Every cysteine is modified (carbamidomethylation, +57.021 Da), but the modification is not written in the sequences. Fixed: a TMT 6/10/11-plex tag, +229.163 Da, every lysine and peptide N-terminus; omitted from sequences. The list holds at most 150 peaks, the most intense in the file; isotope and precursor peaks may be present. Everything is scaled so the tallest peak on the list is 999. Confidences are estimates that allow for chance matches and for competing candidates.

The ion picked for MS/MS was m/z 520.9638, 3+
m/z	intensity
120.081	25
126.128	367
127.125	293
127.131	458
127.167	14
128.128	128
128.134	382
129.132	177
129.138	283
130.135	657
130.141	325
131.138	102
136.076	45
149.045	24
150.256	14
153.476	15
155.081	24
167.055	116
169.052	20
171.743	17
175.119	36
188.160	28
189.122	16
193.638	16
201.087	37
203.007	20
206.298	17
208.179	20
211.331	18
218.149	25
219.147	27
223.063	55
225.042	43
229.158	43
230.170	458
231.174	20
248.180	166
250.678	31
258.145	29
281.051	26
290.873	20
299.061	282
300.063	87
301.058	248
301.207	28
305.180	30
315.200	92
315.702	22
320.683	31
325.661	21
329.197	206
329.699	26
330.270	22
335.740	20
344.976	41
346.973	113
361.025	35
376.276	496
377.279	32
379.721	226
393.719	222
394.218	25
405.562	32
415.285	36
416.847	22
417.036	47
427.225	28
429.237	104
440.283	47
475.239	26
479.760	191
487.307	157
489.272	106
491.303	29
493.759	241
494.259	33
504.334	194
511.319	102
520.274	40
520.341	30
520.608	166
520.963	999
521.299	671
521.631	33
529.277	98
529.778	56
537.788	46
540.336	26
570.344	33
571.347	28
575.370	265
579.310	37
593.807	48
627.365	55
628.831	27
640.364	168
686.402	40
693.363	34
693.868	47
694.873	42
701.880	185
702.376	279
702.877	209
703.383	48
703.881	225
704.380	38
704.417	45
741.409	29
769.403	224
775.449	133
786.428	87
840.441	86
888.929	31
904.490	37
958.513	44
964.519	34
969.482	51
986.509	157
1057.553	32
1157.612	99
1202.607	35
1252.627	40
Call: ARAEEAEAQK [very high, 99%]
PTMs: only the fixed ones | Molecular formula: C60[13C]8H115N17[15N]2O22 | Precursor mass error: +1.4 ppm | Explained intensity: 66% | Bond coverage: 8 of 9 | Source protein: Plectin (PLEC, Q15149) | Location: 1617-1626 | Protein's organism: Homo sapiens | Precursor neutral mass: 1559.870 Da
Fragment matches: y1 +K (376.276), y2 +Q (504.334), y3 +A (575.370), y4 +E (704.417), y5 +A (775.449), y6 +E (904.490), b1 +A (301.207), b2++ +R (229.158), b4++ +AE (329.197), b5 +E (786.428), b5++ (393.719), b6++ +A (429.237), b7 +E (986.509), b7++ (493.759), b8 +A (1057.553), b8++ (529.277), y2-NH3 (487.307), y4-H2O (686.402), b2-NH3 (440.283), b3-NH3 (511.319), b4-NH3 (640.364), b4-NH3++ (320.683), b5-NH3 (769.403), b6-NH3 (840.441), b7-NH3 (969.482), a7 (958.513), precursor+++ (520.963), int. AE (201.087), cleaved tag (230.170), reporter (126.128), reporter (127.125), reporter (127.131), reporter (128.128), reporter (128.134), reporter (129.132), reporter (129.138), reporter (130.135), reporter (130.141), reporter (131.138), cleaved tag isotope (231.174), b4++ isotope (329.699), y1 isotope (377.279), b5++ isotope (394.218), b7++ isotope (494.259), precursor+++ isotope (521.299), precursor+++ 2nd isotope (521.631), b8++ isotope (529.778)

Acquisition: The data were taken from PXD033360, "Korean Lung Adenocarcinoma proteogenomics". Taxon: Homo sapiens. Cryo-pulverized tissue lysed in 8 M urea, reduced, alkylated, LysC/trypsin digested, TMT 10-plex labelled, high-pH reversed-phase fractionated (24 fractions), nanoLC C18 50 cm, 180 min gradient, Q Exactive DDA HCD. Conditions of this sample: material: lung tissue; clinical group: never-smoker lung adenocarcinoma without EGFR or ALK alteration; extract: tryptic peptides, high-pH reversed-phase fraction, global proteome; fraction: 12. Proteins were digested with trypsin. Instrument and fragmentation method: Q Exactive, HCD.